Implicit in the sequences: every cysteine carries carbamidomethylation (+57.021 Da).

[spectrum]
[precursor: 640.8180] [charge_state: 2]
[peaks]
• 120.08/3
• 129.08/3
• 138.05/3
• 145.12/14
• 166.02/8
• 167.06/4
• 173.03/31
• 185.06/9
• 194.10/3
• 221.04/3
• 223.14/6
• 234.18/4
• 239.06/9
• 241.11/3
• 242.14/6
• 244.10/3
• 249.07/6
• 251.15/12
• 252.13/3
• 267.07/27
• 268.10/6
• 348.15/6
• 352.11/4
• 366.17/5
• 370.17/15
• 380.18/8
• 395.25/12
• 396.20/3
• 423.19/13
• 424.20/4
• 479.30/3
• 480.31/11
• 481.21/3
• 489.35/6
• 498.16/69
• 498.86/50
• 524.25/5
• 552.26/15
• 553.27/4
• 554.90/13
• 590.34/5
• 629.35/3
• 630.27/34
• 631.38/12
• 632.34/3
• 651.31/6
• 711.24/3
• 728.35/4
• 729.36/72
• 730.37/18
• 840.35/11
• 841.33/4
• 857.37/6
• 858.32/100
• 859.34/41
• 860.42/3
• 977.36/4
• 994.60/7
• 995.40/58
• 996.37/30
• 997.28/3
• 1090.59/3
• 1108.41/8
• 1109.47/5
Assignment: TAIHEVMEQGR[Label:13C(6)15N(4)]
Posterior probability: 99%
Formula: C46[13C]6H87N13[15N]4O18S
Mass error: -0.3 ppm
Backbone bonds with an ion: 9 of 10
Protein's organism: Homo sapiens
Neutral mass: 1279.621 Da
Explained peaks: y7+ 858.32 | y6+ 729.36 | y8++ 498.16 | y8+ 995.40 | y7+ isotope 859.34 | y5+ 630.27 | b2+ 173.03 | y8+ isotope 996.37 | y6+ isotope 730.37 | y3+ 370.17 | b5+ 552.26 | a2+ 145.12 | b4+ 423.19 | y9++ 554.90 | y5+ isotope 631.38 | a4+ 395.25 | y7-H2O+ 840.35 | y1+ 185.06 | y9+ 1108.41 | y2+ 242.14 | b6+ 651.31 | y10++ 590.34 | y9+ isotope 1109.47 | a5+ 524.25 | y3-H2O+ 352.11 | b5+ isotope 553.27 | b4+ isotope 424.20 | y8-H2O+ 977.36 | y6-H2O+ 711.24

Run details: The specimen is from Homo sapiens. Analysis was carried out on Orbitrap Fusion. Fragment m/z values are accurate only to about 0.5.